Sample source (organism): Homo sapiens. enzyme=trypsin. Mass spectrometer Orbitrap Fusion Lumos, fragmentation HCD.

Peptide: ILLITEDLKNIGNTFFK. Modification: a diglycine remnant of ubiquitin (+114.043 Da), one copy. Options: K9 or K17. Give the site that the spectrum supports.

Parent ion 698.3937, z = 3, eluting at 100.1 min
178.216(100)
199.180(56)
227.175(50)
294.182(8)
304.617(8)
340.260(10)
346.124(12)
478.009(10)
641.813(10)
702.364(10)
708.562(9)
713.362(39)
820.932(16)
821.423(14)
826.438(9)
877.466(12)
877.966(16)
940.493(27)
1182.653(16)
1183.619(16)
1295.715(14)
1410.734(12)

Evidence: y2 at 294.182, y6 at 713.362 and y7 at 826.438. Fits K9. Does not fit K17. ILLITEDLK[GG]NIGNTFFK, modified at K9.

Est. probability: 99%
Peak annotations:
m/z 294.182: y2
m/z 713.362: y6
m/z 826.438: y7
m/z 940.493: y8
m/z 1295.715: y10
m/z 1410.734: y11
m/z 820.932: y13^2
m/z 877.466: y14^2
m/z 227.175: b2
m/z 340.260: b3
m/z 199.180: a2
m/z 346.124: int(TED)
m/z 877.966: y14^2+i